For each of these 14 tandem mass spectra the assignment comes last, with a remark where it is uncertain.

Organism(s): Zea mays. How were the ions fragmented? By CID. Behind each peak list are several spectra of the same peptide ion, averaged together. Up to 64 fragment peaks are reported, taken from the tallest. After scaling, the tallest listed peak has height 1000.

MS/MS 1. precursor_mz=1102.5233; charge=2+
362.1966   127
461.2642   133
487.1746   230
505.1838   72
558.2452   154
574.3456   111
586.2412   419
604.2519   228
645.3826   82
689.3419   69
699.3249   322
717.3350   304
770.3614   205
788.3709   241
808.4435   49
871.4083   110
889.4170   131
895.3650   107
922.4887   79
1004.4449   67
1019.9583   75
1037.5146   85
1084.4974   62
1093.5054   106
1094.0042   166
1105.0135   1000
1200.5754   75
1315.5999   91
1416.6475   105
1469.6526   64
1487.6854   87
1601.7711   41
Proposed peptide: EPYDVLATDYDNYAIVSGAK - 99%
Calculated mass: 2203.0321 Da
Intensity explained: 72%
Fragment annotation:
y4 362.1966
y5 461.2642
y6 574.3456
y7 645.3826
y8 808.4435
y9 922.4887
y10 1037.5146
y11 1200.5754
y12 1315.5999
y13 1416.6475
y14 1487.6854
b4 505.1838
b5 604.2519
b6 717.3350
b7 788.3709
b8 889.4170
b9 1004.4449
y14-H2O 1469.6526
b4-H2O 487.1746
b5-H2O 586.2412
b6-H2O 699.3249
b7-H2O 770.3614
b8-H2O 871.4083
a6 689.3419
precursor-H2O²⁺ 1093.5054
precursor-NH3²⁺ 1094.0042

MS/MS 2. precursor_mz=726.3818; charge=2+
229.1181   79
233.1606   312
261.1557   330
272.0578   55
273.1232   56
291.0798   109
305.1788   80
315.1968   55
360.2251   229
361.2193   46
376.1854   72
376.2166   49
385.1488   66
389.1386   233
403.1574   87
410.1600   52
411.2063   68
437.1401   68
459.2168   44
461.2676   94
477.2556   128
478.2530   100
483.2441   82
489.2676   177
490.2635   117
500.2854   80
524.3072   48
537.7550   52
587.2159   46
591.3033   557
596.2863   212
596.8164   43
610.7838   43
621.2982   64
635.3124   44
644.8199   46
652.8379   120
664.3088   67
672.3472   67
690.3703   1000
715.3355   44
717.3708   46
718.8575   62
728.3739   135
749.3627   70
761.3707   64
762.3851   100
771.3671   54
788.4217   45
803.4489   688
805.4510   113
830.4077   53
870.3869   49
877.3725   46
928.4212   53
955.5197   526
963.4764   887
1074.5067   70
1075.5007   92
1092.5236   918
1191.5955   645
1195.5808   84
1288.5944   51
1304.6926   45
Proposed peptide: FLVEC[Carbamidomethyl]IVNTASAK - 99%
Calculated mass: 1450.7490 Da
Intensity explained: 74%
Fragment annotation:
y3 305.1788
y4 376.2166
y5 477.2556
y6 591.3033
y7 690.3703
y8 803.4489
y9 963.4764
y10 1092.5236
y11 1191.5955
y11²⁺ 596.2863
y12 1304.6926
y12²⁺ 652.8379
b2 261.1557
b3 360.2251
b4 489.2676
b6 762.3851
y7-H2O 672.3472
y10-H2O 1074.5067
y10-NH3 1075.5007
y10-H2O²⁺ 537.7550
b12-NH3 1288.5944
a2 233.1606
a4 461.2676
precursor-H2O²⁺ 717.3708
internal VE 229.1181
internal EC[Carbamidomethyl]I-H2O 385.1488
internal VEC[Carbamidomethyl] 389.1386
internal EC[Carbamidomethyl]I 403.1574
b4+i 490.2635

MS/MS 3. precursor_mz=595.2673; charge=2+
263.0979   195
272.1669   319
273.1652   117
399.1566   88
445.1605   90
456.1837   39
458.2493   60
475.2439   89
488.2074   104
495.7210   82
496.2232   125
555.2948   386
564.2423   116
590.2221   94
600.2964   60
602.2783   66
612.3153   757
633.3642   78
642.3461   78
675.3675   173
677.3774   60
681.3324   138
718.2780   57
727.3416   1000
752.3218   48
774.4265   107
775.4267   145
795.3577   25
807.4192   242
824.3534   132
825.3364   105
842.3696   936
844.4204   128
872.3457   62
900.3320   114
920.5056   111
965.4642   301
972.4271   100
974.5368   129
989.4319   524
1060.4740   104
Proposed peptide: EAFDN[Deamidated]GPWPR - 99%
Calculated mass: 1188.5200 Da
Intensity explained: 63%
Fragment annotation:
y2 272.1669
y3 458.2493
y4 555.2948
y5 612.3153
y6 727.3416
y7 842.3696
y8 989.4319
y9 1060.4740
y7-H2O 824.3534
y7-NH3 825.3364
b4-H2O 445.1605
b8-H2O 900.3320
internal FD 263.0979
internal N[Deamidated]GPW 456.1837
y2+i 273.1652

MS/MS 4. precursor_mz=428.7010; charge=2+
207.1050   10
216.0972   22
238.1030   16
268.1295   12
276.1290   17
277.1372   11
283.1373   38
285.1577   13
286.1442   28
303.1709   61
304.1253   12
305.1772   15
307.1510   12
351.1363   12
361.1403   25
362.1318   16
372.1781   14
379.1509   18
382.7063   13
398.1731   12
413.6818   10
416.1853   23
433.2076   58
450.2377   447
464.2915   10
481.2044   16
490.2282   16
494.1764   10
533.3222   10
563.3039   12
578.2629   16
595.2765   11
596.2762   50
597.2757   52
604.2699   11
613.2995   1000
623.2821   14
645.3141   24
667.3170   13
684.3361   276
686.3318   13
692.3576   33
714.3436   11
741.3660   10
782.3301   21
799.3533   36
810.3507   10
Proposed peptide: GN[Deamidated]AYFQR - 99%
Calculated mass: 855.3875 Da
Intensity explained: 79%
Protein: ATP synthase subunit gamma, chloroplastic (P0C1M0)
Fragment annotation:
y2 303.1709
y3 450.2377
y4 613.2995
y4²⁺ 307.1510
y5 684.3361
y6 799.3533
y2-H2O 285.1577
y2-NH3 286.1442
y3-NH3 433.2076
y4-NH3 596.2762
y5-NH3 667.3170
y6-NH3 782.3301
a3 216.0972
internal FQ 276.1290

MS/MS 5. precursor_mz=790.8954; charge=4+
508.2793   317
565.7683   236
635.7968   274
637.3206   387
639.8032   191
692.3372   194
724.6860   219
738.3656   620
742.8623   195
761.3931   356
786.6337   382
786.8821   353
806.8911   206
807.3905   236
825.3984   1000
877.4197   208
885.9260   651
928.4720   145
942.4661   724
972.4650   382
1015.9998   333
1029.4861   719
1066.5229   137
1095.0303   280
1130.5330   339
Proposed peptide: GHRPGQFTNFQLTGATGIFTGFSTEFVSR - 90%
Calculated mass: 3159.5526 Da
Intensity explained: 90%
Fragment annotation:
y4 508.2793
y5 637.3206
y6 738.3656
y7 825.3984
y8 972.4650
y9 1029.4861
y10 1130.5330
y10²⁺ 565.7683
b11²⁺ 635.7968
b12²⁺ 692.3372
b13²⁺ 742.8623
b15²⁺ 806.8911
b17²⁺ 885.9260
b18²⁺ 942.4661
b19²⁺ 1015.9998
b20²⁺ 1066.5229
b21²⁺ 1095.0303
y7-H2O 807.3905
b17-NH3²⁺ 877.4197
precursor-NH3⁴⁺ 786.6337
precursor-NH3⁴⁺+i 786.8821

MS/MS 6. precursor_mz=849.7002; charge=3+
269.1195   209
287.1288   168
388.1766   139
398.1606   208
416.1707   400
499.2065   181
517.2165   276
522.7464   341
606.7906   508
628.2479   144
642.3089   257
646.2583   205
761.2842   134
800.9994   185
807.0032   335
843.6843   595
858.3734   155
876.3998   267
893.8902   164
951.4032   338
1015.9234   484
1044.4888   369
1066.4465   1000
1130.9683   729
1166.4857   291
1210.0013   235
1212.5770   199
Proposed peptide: GASAETEDADMADAPAPAPMEEDKK - 99%
Calculated mass: 2546.0789 Da
Intensity explained: 98%
Fragment annotation:
y7 876.3998
y9 1044.4888
y9²⁺ 522.7464
y11 1212.5770
y11²⁺ 606.7906
y12²⁺ 642.3089
y16²⁺ 858.3734
y17²⁺ 893.8902
y18²⁺ 951.4032
y19²⁺ 1015.9234
y20²⁺ 1066.4465
y21²⁺ 1130.9683
y22²⁺ 1166.4857
y23²⁺ 1210.0013
y23³⁺ 807.0032
b4 287.1288
b5 416.1707
b6 517.2165
b7 646.2583
b8 761.2842
b4-H2O 269.1195
b5-H2O 398.1606
b6-H2O 499.2065
b7-H2O 628.2479
a5 388.1766
precursor-H2O³⁺ 843.6843

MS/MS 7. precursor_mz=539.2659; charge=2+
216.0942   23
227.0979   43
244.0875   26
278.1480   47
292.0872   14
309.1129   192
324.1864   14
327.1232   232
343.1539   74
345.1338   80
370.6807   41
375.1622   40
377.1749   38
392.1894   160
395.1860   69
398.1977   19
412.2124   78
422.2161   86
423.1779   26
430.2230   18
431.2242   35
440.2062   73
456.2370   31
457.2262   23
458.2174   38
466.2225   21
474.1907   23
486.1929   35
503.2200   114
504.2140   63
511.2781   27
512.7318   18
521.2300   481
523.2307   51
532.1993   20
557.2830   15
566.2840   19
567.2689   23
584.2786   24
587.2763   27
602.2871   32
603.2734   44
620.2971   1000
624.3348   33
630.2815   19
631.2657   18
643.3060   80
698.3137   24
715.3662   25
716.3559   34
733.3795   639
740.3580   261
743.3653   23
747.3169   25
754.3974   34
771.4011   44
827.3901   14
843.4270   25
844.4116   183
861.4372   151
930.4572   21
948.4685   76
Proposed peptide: ESQIVENMK - 99%
Calculated mass: 1076.5172 Da
Intensity explained: 73%
Fragment annotation:
y2 278.1480
y3 392.1894
y4 521.2300
y5 620.2971
y6 733.3795
y7 861.4372
y7²⁺ 431.2242
y8 948.4685
b3 345.1338
b4 458.2174
b5 557.2830
y3-NH3 375.1622
y4-H2O 503.2200
y5-H2O 602.2871
y5-NH3 603.2734
y6-H2O 715.3662
y6-NH3 716.3559
y7-H2O 843.4270
y7-NH3 844.4116
y7-H2O²⁺ 422.2161
y8-H2O 930.4572
y8-NH3²⁺ 466.2225
b3-H2O 327.1232
b4-H2O 440.2062
a4 430.2230
internal SQ 216.0942
internal EN 244.0875
internal VEN 343.1539
internal IVEN 456.2370
internal VENM 474.1907

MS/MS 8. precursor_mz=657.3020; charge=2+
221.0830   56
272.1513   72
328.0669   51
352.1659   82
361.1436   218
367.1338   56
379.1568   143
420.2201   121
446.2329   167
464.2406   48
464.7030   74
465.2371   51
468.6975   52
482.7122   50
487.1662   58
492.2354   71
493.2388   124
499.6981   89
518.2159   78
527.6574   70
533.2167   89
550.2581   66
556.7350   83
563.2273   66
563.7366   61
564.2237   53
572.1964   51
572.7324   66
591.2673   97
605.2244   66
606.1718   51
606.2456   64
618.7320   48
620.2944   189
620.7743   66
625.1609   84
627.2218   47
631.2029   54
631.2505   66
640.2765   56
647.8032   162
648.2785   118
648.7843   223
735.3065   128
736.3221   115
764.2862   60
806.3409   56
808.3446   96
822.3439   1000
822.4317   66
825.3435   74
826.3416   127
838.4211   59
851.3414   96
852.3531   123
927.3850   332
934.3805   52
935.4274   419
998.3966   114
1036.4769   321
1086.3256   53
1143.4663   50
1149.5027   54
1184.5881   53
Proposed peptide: GGYTISDNSTGNK - 99%
Calculated mass: 1312.5895 Da
Intensity explained: 45%
Protein: Transketolase, chloroplastic (Q7SIC9)
Fragment annotation:
y6 620.2944
y7 735.3065
y8 822.3439
y9 935.4274
y10 1036.4769
b4 379.1568
b5 492.2354
b8 808.3446
y11-H2O²⁺ 591.2673
b4-H2O 361.1436
a5 464.2406
precursor-H2O²⁺ 648.2785
precursor-NH3²⁺ 648.7843
y7+i 736.3221

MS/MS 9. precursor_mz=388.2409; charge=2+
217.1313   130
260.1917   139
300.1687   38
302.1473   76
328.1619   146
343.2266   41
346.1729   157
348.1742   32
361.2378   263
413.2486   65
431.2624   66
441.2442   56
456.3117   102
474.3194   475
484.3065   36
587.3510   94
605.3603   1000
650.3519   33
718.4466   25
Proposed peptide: GLMLTLK - 99%
Calculated mass: 774.4673 Da
Intensity explained: 85%
Fragment annotation:
y2 260.1917
y3 361.2378
y4 474.3194
y5 605.3603
y6 718.4466
b3 302.1473
y3-H2O 343.2266
y4-H2O 456.3117
y5-H2O 587.3510
internal MLT-H2O 328.1619
internal MLT 346.1729

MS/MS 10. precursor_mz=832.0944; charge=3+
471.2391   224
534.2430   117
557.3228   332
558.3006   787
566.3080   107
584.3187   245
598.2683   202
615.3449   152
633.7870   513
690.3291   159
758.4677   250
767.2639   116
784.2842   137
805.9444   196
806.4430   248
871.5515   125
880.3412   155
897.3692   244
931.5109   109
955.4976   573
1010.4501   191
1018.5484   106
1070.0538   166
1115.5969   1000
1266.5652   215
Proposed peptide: FEFDNMIIGQAIPSNFIPAIEK - 90%
Calculated mass: 2493.2614 Da
Intensity explained: 51%
Fragment annotation:
y5 557.3228
y8 931.5109
y9 1018.5484
y10 1115.5969
y10²⁺ 558.3006
b6 784.2842
b7 897.3692
b8 1010.4501
b11 1266.5652
b6-NH3 767.2639
b7-NH3 880.3412

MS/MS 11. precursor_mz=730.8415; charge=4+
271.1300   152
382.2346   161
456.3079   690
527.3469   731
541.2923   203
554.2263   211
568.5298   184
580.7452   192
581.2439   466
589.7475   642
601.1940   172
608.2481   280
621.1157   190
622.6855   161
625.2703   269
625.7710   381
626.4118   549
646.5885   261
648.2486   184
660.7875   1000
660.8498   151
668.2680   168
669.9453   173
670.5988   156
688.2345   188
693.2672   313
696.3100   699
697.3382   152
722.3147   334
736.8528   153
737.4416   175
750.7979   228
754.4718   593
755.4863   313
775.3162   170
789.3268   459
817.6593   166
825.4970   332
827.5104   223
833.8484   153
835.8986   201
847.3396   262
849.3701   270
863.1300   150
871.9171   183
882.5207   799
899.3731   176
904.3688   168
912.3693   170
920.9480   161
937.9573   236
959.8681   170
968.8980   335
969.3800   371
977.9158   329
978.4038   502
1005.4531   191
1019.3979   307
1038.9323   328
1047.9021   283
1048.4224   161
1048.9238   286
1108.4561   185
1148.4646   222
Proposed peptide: EHRPAEEEEAAAAGEDEDTGAQ[Deamidated]VAPIVK - 99%
Calculated mass: 2919.3370 Da
Intensity explained: 48%
Fragment annotation:
y4 456.3079
y5 527.3469
y6 626.4118
y14²⁺ 736.8528
y18²⁺ 871.9171
b7 849.3701
b8 978.4038
b9²⁺ 554.2263
b10²⁺ 589.7475
b11²⁺ 625.2703
b12²⁺ 660.7875
b13²⁺ 696.3100
b15²⁺ 789.3268
b18²⁺ 968.8980
b19²⁺ 1019.3979
b20²⁺ 1047.9021
y11-H2O²⁺ 541.2923
b10-H2O²⁺ 580.7452
b10-NH3²⁺ 581.2439
b18-H2O²⁺ 959.8681
b20-H2O²⁺ 1038.9323
b11²⁺+i 625.7710

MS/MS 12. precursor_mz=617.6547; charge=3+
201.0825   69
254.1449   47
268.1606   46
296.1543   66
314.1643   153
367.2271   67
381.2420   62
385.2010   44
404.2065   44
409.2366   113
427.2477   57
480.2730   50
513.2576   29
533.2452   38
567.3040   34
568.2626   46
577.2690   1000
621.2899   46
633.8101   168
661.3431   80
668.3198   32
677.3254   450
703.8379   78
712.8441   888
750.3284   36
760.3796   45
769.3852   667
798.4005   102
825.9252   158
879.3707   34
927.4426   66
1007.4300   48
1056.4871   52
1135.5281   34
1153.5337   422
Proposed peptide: EAILASIPEEHKEEGAK - 99%
Calculated mass: 1849.9422 Da
Intensity explained: 94%
Fragment annotation:
y4 404.2065
y5 533.2452
y6 661.3431
y7 798.4005
y8 927.4426
y9 1056.4871
y10 1153.5337
y10²⁺ 577.2690
y11²⁺ 633.8101
y12²⁺ 677.3254
y13²⁺ 712.8441
y14²⁺ 769.3852
y14³⁺ 513.2576
y15²⁺ 825.9252
b2 201.0825
b3 314.1643
b4 427.2477
y10-H2O 1135.5281
y10-H2O²⁺ 568.2626
y12-H2O²⁺ 668.3198
y13-H2O²⁺ 703.8379
y14-H2O²⁺ 760.3796
b3-H2O 296.1543
b4-H2O 409.2366
b5-H2O 480.2730
b6-H2O 567.3040
internal PEEHK 621.2899
internal PEEHKE 750.3284

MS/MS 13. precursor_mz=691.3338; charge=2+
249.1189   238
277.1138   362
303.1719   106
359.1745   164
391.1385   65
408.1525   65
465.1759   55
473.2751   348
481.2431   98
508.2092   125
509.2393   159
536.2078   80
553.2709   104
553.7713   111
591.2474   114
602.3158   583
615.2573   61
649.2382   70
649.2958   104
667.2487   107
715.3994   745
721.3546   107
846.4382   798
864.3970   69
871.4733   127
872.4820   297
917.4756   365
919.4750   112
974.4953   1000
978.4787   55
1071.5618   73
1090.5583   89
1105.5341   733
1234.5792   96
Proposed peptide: FEMGAMLEGIQR - 99%
Calculated mass: 1380.6530 Da
Intensity explained: 79%
Fragment annotation:
y2 303.1719
y4 473.2751
y5 602.3158
y6 715.3994
y7 846.4382
y8 917.4756
y9 974.4953
y10 1105.5341
y10²⁺ 553.2709
y11 1234.5792
b2 277.1138
b3 408.1525
b4 465.1759
b5 536.2078
b6 667.2487
b6-H2O 649.2382
a2 249.1189
a5 508.2092
internal MGAM 391.1385
y10²⁺+i 553.7713

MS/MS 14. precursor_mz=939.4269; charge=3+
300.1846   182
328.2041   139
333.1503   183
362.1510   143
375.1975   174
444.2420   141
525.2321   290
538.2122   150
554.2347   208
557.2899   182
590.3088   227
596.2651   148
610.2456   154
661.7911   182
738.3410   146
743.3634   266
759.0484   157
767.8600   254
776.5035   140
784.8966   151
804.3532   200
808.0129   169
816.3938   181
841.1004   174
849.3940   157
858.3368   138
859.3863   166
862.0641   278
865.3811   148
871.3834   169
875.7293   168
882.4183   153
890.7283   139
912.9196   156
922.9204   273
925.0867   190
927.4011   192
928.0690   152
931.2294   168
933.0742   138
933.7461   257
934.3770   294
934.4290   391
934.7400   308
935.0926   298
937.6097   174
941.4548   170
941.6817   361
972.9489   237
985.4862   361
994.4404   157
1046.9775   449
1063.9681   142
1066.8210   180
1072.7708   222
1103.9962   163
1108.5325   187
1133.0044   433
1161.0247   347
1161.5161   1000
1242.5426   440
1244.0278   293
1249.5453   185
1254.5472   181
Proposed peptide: FGQYGGDFTFYDYNRPEELPAAMK - 60%
Fragment annotation:
y9 985.4862
y16²⁺ 972.9489
y18²⁺ 1103.9962
y20²⁺ 1161.0247
y21²⁺ 1242.5426
y22³⁺ 871.3834
b3 333.1503
b6 610.2456
precursor-NH3³⁺ 933.7461